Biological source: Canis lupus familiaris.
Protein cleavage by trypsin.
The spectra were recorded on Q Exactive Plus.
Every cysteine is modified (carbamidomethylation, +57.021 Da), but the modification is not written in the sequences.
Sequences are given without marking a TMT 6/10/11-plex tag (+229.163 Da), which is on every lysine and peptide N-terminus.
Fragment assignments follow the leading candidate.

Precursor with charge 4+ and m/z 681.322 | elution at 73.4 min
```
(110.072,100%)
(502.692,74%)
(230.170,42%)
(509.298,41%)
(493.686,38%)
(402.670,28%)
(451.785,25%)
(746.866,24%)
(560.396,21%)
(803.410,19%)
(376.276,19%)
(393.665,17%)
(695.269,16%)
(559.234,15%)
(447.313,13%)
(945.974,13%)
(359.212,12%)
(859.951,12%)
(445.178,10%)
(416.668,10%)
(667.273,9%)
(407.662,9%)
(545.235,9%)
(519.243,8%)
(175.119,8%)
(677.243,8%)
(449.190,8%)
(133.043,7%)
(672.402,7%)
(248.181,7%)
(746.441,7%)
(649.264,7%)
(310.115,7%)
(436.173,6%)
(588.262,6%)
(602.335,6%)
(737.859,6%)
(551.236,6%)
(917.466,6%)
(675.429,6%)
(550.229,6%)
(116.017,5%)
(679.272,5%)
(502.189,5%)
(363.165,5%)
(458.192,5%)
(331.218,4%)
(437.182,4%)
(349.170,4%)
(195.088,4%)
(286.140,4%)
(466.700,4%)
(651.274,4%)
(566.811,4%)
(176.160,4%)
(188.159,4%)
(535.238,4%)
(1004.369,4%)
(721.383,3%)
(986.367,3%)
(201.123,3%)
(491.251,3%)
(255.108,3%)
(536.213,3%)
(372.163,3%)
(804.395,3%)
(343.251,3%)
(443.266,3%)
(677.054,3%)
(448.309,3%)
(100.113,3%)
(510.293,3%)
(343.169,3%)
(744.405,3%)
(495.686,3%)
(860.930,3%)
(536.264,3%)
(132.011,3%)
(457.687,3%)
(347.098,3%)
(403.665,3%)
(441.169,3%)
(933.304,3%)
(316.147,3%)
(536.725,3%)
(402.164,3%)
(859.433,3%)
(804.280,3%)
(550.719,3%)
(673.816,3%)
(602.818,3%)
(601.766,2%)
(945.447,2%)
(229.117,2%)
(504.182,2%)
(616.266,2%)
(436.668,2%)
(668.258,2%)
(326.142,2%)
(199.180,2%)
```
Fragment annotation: 376.276 is y(1) +K; 447.313 is y(2) +A; 560.396 is y(3) +L; 675.429 is y(4) +D; 451.785 is y(6)^2 +RA; 509.298 is y(7)^2 +D; 566.811 is y(8)^2 +D; 602.335 is y(9)^2 +A; 746.866 is y(11)^2 +EC; 803.410 is y(12)^2 +L; 859.951 is y(13)^2 +L; 917.466 is y(14)^2 +D; 945.974 is y(15)^2 +G; 359.212 is b(1) +E; 519.243 is b(2) +C; 679.272 is b(3) +C; 416.668 is b(4)^2 +H(+15.99); 445.178 is b(5)^2 +G; 1004.369 is b(6) +D; 502.692 is b(6)^2; 559.234 is b(7)^2 +L; 737.859 is y(11)-H2O^2; 407.662 is b(4)-H2O^2; 436.173 is b(5)-H2O^2; 986.367 is b(6)-H2O; 493.686 is b(6)-H2O^2; 550.229 is b(7)-H2O^2; 331.218 is a(1); 491.251 is a(2); 651.274 is a(3); 201.123 is int(DL-CO); 229.117 is int(DL); 286.140 is int(GDL); 110.072 is H immonium; 133.043 is C(cam) immonium; 230.170 is cleaved tag
Suggested sequence: ECCH(+15.99)GDLLECADDRADLAK
ID confidence: high
Other candidates: nothing close
Modified residues: oxidation on H4; Molecular formula: C104[13C]8H182N30[15N]2O40S3; Share of listed intensity explained: 66%; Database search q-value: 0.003; Observed mass: 2721.259 Da; Order not fixed by the main ion series: E9-C10, R14-A15